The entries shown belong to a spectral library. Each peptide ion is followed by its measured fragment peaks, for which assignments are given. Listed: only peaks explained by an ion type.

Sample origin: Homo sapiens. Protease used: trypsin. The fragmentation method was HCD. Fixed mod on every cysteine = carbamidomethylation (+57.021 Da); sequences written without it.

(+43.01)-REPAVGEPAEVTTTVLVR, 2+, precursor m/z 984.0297
[112.09, 3] (imm R-NH3)
[141.10, 4] (int(PA-CO))
[158.09, 5] (y1-NH3)
[169.10, 10] (int(PA))
[175.12, 37] (y1)
[200.11, 14] (b1)
[213.16, 4] (int(VL))
[257.16, 6] (y2-NH3)
[268.17, 3] (int(PAV))
[274.19, 3] (y2)
[298.14, 8] (int(EPA))
[301.16, 9] (a2)
[312.13, 8] (b2-NH3)
[329.16, 8] (b2)
[370.24, 5] (y3-NH3)
[387.27, 4] (y3)
[397.21, 3] (int(EPAV))
[409.18, 5] (b3-NH3)
[454.23, 3] (int(PAVGE))
[480.22, 4] (b4-NH3)
[596.31, 4] (b5)
[640.32, 4] (b12++)
[765.35, 7] (b7-NH3)
[782.38, 13] (b7)
[789.48, 4] (y7)
[888.55, 8] (y8)
[975.52, 100] (prec-NH3++)
[1062.48, 6] (b10-NH3)
[1079.51, 4] (b10)
[1185.68, 29] (y11)
[1371.74, 8] (y13)
[1470.81, 3] (y14)
[1638.89, 7] (y16)
Reliability: high, 99%

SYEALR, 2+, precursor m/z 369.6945
[136.08, 8] (imm Y)
[158.09, 1] (y1-NH3)
[175.12, 7] (y1)
[223.11, 91] (a2)
[251.10, 14] (b2)
[265.12, 1] (int(YE-CO))
[271.18, 2] (y2-NH3)
[288.20, 3] (y2)
[293.11, 2] (int(YE))
[326.18, 4] (y5++)
[359.24, 23] (y3)
[360.69, 1] (prec-H2O++)
[380.15, 2] (b3)
[470.27, 9] (y4-H2O)
[488.28, 100] (y4)
[651.35, 6] (y5)
Reliability: fairly high, 95%

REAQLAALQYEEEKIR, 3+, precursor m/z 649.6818
[136.08, 28] (imm Y)
[175.12, 17] (y1)
[242.15, 12] (int(QL))
[275.10, 5] (int(YE-H2O))
[288.20, 13] (y2)
[292.13, 18] (int(QY))
[293.11, 3] (int(YE))
[299.67, 4] (b5++)
[313.19, 3] (int(AQL))
[335.19, 15] (b6++)
[370.71, 22] (b7++)
[416.30, 14] (y3)
[421.17, 4] (int(QYE))
[427.25, 11] (b8++)
[483.75, 15] (y7++)
[485.25, 16] (b4)
[538.77, 7] (y8-H2O++)
[539.27, 11] (y8-NH3++)
[545.34, 16] (y4)
[547.78, 5] (y8++)
[570.34, 3] (a5)
[572.81, 5] (b10++)
[598.33, 25] (b5)
[604.32, 8] (y9++)
[639.84, 4] (y10++)
[644.01, 11] (prec-NH3+++)
[669.37, 34] (b6)
[674.38, 27] (y5)
[712.41, 9] (a7)
[740.40, 100] (b7)
[785.41, 5] (y6-H2O)
[803.43, 39] (y6)
[825.49, 5] (a8)
[853.49, 36] (b8)
[886.97, 5] (b15++)
[966.49, 67] (y7)
[981.55, 26] (b9)
[1076.54, 9] (y8-H2O)
[1077.53, 16] (y8-NH3)
[1094.55, 24] (y8)
[1144.60, 4] (b10)
[1207.63, 7] (y9)
[1278.67, 5] (y10)
Reliability: high, 99%